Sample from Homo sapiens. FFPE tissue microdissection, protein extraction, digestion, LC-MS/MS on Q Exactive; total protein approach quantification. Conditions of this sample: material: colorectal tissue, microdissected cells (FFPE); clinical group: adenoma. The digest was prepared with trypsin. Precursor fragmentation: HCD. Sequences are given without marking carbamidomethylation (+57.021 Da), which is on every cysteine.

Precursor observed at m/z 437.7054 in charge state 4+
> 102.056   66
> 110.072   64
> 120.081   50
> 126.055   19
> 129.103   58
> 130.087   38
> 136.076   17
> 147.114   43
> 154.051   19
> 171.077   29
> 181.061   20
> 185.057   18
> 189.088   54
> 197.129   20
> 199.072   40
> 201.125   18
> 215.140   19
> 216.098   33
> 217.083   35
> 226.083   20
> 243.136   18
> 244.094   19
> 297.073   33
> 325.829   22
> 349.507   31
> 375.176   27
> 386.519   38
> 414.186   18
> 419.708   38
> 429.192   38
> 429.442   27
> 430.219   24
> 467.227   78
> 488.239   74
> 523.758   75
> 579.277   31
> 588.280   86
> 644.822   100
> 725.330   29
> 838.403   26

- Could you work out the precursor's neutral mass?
  1746.792 Da = 4 × (m/z − 1.00728).

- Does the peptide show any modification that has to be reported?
  Nope.

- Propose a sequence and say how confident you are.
  NESELEAHLCRMMK (99%)

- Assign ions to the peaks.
  644.822 -> y10++; 588.280 -> y9++; 523.758 -> y8++; 488.239 -> y7++; 102.056 -> imm. E; 110.072 -> imm. H; 129.103 -> y1-H2O; 189.088 -> internal ES-CO; 147.114 -> y1; 199.072 -> internal ES-H2O; 419.708 -> y6++; 130.087 -> y1-NH3; 217.083 -> internal ES; 216.098 -> a2; 349.507 -> y8+++; 579.277 -> y9-H2O++; 725.330 -> y5; 838.403 -> y6; 430.219 -> y10+++; 325.829 -> y7+++; 226.083 -> b2-H2O; 215.140 -> internal EL-CO; 244.094 -> b2; 243.136 -> internal EL

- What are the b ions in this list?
  b2.

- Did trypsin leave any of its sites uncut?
  The enzyme failed to cut after R11, giving a count of 1.

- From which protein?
  Cytoskeleton-associated protein 5 (CKAP5, Q14008), residues 1786 to 1799.

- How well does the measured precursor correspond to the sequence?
  The deviation from the calculated m/z of 437.7036 is +4.2 ppm.